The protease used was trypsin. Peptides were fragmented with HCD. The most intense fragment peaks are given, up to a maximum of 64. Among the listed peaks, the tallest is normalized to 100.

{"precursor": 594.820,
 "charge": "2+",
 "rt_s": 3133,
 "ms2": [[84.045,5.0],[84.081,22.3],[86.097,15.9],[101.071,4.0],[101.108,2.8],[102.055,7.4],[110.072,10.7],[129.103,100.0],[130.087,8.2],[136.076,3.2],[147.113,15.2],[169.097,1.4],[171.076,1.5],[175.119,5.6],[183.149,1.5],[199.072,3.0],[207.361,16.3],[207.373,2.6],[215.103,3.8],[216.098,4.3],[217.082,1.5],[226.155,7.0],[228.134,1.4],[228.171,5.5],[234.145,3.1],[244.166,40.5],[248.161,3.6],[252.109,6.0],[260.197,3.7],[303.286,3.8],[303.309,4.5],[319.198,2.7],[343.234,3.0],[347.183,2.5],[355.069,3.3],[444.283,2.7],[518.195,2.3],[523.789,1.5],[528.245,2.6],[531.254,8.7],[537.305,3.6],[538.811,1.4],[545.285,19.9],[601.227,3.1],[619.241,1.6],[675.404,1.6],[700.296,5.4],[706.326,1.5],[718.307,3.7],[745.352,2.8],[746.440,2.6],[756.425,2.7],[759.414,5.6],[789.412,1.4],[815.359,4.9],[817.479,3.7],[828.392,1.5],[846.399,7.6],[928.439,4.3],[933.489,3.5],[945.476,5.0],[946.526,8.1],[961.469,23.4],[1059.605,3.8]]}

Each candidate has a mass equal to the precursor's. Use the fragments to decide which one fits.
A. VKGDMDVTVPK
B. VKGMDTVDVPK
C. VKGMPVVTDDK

Final answer: A, VKGDMDVTVPK. Matches (b and y ions) = 12 for A, 9 for B and 4 for C.

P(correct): 99%
Assignments:
ion	m/z
y1-H2O	129.103
y2	244.166
y9	961.469
Imm-K-NH3	84.081
y10++	545.285
y1	147.113
b5	531.254
y1-NH3	130.087
b8	846.399
y2-H2O	226.155
b2	228.171
b9	945.476
b9-NH3	928.439
y3	343.234
b7	745.352
Imm-K	101.108
y4	444.283
b8-H2O	828.392
y7	789.412